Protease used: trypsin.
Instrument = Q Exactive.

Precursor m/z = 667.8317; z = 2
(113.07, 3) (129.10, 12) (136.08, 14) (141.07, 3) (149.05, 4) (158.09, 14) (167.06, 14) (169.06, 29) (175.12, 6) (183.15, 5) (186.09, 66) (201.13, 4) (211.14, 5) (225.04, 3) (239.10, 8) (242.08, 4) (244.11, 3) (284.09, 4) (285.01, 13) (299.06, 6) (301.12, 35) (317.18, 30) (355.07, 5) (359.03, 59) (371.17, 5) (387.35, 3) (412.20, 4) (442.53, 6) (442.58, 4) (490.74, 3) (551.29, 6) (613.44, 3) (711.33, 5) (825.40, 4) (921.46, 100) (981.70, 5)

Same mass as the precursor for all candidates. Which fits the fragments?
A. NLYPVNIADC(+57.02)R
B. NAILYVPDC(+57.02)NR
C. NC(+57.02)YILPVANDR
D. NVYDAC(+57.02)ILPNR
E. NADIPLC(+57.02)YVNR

E.

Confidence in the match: secure
Fragment ions:
- 175.12: y1
- 551.29: y4
- 711.33: y5
- 921.46: y7
- 186.09: b2
- 301.12: b3
- 169.06: b2-NH3
- 284.09: b3-NH3
- 158.09: a2
- 183.15: IP-CO internal
- 211.14: IP internal
- 136.08: imm Y